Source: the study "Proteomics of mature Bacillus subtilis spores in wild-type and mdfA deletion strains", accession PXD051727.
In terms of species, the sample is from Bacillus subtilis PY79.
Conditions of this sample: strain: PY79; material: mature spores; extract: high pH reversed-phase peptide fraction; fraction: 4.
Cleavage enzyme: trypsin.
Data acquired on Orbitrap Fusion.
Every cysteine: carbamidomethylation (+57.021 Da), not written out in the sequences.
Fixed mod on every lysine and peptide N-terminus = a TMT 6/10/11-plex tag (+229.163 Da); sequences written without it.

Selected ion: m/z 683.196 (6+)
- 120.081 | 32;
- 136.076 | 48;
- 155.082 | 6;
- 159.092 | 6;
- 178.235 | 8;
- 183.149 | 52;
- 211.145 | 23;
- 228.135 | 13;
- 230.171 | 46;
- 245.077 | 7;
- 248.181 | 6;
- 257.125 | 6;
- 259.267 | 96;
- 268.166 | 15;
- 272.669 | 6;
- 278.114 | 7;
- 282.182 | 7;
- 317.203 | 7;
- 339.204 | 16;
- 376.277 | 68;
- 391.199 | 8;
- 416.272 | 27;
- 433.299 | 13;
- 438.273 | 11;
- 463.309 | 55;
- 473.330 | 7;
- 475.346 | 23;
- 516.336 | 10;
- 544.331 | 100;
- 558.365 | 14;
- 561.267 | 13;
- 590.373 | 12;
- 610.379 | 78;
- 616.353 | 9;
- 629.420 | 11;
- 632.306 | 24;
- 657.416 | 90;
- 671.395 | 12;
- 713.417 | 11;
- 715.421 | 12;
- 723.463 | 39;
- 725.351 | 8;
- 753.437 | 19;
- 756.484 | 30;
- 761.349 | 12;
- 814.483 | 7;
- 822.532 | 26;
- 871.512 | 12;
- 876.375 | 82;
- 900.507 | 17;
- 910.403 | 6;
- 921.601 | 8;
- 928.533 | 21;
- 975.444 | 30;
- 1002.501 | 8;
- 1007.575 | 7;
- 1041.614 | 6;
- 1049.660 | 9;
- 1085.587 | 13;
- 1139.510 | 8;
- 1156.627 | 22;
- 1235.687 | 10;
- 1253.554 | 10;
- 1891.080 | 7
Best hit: SVQLVN(+0.98)GIDEDM(+15.99)NSYTVGPIVANGDPIGAVVIFSK
Match confidence: 0.90
Modified residues: deamidation on N6 and oxidation on M12
Formula: C176[13C]8H295N41[15N]2O59S
Theoretical neutral mass: 4093.1335 Da
Bond coverage: 15 of 34
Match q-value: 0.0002
Source protein: Stage V sporulation protein T (spoVT, P37554)
Protein positions: 119-153
Residues the ladder does not order: D9-I27, G28-A29
Matched peaks: F immonium = 120.081, Y immonium = 136.076, int GP = 155.082, int PI-CO = 183.149, int PI = 211.145, int VQ = 228.135, whole tag = 230.171, int DE = 245.077, int GPI = 268.166, b1+ = 317.203, int PIGA = 339.204, y1+ = 376.277, b2+ = 416.272, int PIGAV = 438.273, y2+ = 463.309, a3+ = 516.336, b3+ = 544.331, y3+ = 610.379, a4+ = 629.420, b4+ = 657.416, y4+ = 723.463, b5+ = 756.484, y5+ = 822.532, b6+ = 871.512, y6+ = 921.601, b7+ = 928.533, b8+ = 1041.614, y8+ = 1049.660